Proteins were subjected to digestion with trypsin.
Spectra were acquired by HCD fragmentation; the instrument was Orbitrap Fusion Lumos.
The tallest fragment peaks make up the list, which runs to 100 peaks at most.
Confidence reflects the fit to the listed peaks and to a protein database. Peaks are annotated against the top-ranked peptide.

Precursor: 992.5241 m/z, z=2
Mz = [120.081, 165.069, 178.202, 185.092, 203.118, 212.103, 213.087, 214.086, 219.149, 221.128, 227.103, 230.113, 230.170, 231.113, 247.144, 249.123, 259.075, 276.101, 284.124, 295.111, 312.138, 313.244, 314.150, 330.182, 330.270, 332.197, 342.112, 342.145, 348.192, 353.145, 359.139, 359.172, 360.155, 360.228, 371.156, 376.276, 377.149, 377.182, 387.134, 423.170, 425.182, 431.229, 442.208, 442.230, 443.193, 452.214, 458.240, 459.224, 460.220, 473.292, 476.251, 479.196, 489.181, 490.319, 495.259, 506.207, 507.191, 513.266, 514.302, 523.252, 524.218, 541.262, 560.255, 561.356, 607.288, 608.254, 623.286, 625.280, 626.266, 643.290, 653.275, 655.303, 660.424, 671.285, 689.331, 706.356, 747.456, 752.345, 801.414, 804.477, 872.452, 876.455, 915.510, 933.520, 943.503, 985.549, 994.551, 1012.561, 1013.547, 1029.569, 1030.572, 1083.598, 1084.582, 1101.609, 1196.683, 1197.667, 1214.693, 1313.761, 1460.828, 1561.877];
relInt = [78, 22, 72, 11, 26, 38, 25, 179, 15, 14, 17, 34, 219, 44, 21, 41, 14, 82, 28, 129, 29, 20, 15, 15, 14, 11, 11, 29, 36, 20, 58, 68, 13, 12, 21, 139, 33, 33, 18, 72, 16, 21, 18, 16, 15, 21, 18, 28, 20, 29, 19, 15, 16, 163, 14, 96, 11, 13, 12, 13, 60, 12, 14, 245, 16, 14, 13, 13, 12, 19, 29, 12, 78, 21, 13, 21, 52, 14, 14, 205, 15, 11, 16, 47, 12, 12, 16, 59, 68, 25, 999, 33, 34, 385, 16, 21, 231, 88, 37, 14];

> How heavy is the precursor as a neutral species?
M = (m/z − 1.00728) × 2 = 1983.034 Da.

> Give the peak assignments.
y1+ +K[+229.1629] = 376.276 | y2+ +N = 490.319 | y3+ +A = 561.356 | y4+ +V = 660.424 | y5+ +S = 747.456 | y6+ +G = 804.477 | y7+ +E = 933.520 | y8+ +P = 1030.572 | y9+ +A = 1101.609 | y10+ +L = 1214.693 | y11+ +V = 1313.761 | y12+ +F = 1460.828 | y13+ +T = 1561.877 | b2+ +FM[+15.9949] = 295.111 | b3+ +Q = 423.170 | b4+ +T = 524.218 | b5+ +F = 671.285 | y2-NH3+ = 473.292 | y7-H2O+ = 915.510 | y8-H2O+ = 1012.561 | y8-NH3+ = 1013.547 | y9-H2O+ = 1083.598 | y9-NH3+ = 1084.582 | y10-H2O+ = 1196.683 | y10-NH3+ = 1197.667 | b2-CH4SO+ = 231.113 | b3-CH4SO+ = 359.172 | b4-CH4SO+ = 460.220 | b4-H2O+ = 506.207 | b4-NH3+ = 507.191 | b5-CH4SO+ = 607.288 | b5-H2O+ = 653.275 | b6-CH4SO+ = 706.356 | b6-H2O+ = 752.345 | a5+ = 643.290 | int(QT-H2O) = 212.103 | int(FV-CO) = 219.149 | int(TF-CO) = 221.128 | int(PE) = 227.103 | int(QT) = 230.113 | int(FV) = 247.144 | int(TF) = 249.123 | int(M[+15.9949]Q) = 276.101 | int(PEG) = 284.124 | int(TFV-H2O) = 330.182 | int(TFV) = 348.192 | int(M[+15.9949]QT-H2O) = 359.139 | int(FVL) = 360.228 | int(PEGS) = 371.156 | int(M[+15.9949]QT) = 377.149 | int(QTF) = 377.182 | int(QTFV) = 476.251 | int(PEGSVA) = 541.262 | immonium F = 120.081 | intact tag = 230.170

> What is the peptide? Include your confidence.
FM[+15.9949]QTFVLAPEGSVANK[+229.1629]
How sure: 0.99
Other candidates: none close

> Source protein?
Ras GTPase-activating protein-binding protein 1 (G3bp1, P97855), residues 108 to 123.